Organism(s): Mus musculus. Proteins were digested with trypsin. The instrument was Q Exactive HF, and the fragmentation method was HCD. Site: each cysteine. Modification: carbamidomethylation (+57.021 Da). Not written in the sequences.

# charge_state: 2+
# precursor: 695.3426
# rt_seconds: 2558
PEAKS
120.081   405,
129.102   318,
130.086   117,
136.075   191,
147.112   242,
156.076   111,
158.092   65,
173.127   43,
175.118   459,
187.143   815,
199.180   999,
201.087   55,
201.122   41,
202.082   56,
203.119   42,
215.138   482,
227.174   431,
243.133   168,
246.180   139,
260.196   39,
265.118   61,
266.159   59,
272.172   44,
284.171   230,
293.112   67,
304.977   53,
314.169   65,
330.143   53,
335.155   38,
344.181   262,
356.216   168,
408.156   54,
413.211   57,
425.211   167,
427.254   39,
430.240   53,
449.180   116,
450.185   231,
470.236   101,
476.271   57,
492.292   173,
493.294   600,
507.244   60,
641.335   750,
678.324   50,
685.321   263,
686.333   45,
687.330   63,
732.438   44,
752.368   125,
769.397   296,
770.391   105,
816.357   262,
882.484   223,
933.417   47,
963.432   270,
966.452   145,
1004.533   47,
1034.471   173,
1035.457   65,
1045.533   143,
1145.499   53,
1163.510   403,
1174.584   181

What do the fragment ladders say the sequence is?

Precursor (2+) at m/z 695.3426: neutral mass 1388.671 Da.

Starting from water plus a proton (19.018), the y series reads from the C-terminus:
y1 147.112: +128.094 = K
y2 284.171: +137.059 = H
y3 413.211: +129.040 = E
y4 470.236: +57.025 = G
y6 685.321: +215.085 = a gap consistent with N + T, or Q + S
y7 816.357: +131.036 = M
y8 963.432: +147.075 = F
y9 1034.471: +71.039 = A
y10 1163.510: +129.039 = E
Gap between the last y ion and the whole peptide (MH+): 226.17 = maybe L/I + L/I

Start at 1.007 (a proton) and follow the b series from the N-terminus:
b2 227.174: +226.167 = maybe L/I + L/I
b3 356.216: +129.042 = E
b4 427.254: +71.038 = A

Together the steps give [gap 226.167]EAFM[gap 215.085]GEHK, with each open stretch written as its mass.

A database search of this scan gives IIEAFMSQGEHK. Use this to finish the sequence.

II weighs 226.168, for the gap of 226.167.
SQ weighs 215.091, for the gap of 215.085.
Peptide mass: 1388.676 Da (calculated).

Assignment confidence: very strong
Ion assignments:
120.081  imm. F
129.102  y1-18
130.086  y1-17
147.112  y1
199.180  a2
227.174  b2
266.159  y2-18
284.171  y2
314.169  IEA internal
356.216  b3
413.211  y3
427.254  b4
470.236  y4
685.321  y6
686.333  parent-18(2+)
816.357  y7
963.432  y8
1034.471  y9
1145.499  y10-18
1163.510  y10